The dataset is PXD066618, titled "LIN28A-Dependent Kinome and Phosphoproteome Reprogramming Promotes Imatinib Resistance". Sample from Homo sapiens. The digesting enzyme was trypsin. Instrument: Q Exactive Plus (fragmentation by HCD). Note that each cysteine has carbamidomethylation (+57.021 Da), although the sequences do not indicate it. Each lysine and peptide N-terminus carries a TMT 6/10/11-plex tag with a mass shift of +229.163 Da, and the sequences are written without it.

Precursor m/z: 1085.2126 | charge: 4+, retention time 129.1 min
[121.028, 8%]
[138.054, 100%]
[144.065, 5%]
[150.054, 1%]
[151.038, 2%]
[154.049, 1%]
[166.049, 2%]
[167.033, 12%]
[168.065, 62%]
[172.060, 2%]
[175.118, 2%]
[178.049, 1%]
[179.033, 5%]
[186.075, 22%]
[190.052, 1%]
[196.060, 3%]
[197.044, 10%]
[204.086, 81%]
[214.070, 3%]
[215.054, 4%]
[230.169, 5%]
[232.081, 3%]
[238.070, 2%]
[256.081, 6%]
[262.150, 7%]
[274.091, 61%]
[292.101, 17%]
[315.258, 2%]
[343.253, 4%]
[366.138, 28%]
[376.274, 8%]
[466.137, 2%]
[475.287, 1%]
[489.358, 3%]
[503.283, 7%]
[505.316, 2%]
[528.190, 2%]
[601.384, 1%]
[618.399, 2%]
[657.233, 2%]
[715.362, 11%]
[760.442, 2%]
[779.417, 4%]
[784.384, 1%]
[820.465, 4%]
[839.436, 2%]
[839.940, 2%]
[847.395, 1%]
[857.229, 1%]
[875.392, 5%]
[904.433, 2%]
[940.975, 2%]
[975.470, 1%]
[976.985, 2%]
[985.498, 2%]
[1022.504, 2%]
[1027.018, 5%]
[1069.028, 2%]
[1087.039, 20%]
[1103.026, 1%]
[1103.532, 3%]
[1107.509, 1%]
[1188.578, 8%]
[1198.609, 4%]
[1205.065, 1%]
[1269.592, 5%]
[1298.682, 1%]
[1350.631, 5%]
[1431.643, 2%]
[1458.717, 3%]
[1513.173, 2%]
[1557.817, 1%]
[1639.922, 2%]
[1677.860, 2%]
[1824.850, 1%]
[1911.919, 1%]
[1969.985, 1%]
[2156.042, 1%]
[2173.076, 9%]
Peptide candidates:
* LCPDCPLLAPLN[Glycan:HexNAc4Hex6NeuAc2]DSR picked at isotope +1, good, 90%
Mods: an N-glycan of composition HexNAc4Hex6NeuAc2 on N12 | Formula: C171[13C]4H287N28[15N]O92S2 | Monoisotopic mass: 4335.8217 Da | Share of listed intensity explained: 77% | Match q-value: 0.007 | Protein match: Alpha-2-HS-glycoprotein (AHSG, P12763) | Species: Bos taurus | Neutral mass: 4336.821 Da (M+1 peak) | Order taken from the database: P3-D4, P6-L8, A9-D13
Explained peaks: HexNAc fragment oxonium (138.05), HexNAc fragment oxonium (144.07), HexNAc-2H2O oxonium (168.07), y(1) (175.12), HexNAc-H2O oxonium (186.08), HexNAc oxonium (204.09), cleaved tag (230.17), y(2) (262.15), NeuAc-H2O oxonium (274.09), NeuAc oxonium (292.10), a(1) (315.26), b(1) (343.25), HexHexNAc oxonium (366.14), a(2) (475.29), b(2) (503.28), Hex2HexNAc oxonium (528.19), HexHexNAcNeuAc oxonium (657.23), b(4) (715.36), a(5) (847.40), b(5) (875.39), Y0++ (985.50), Y1++ (1087.04), Y2++ (1188.58), b(8) (1198.61), Y4++ (1350.63), Y0 (1969.99), Y1 (2173.08)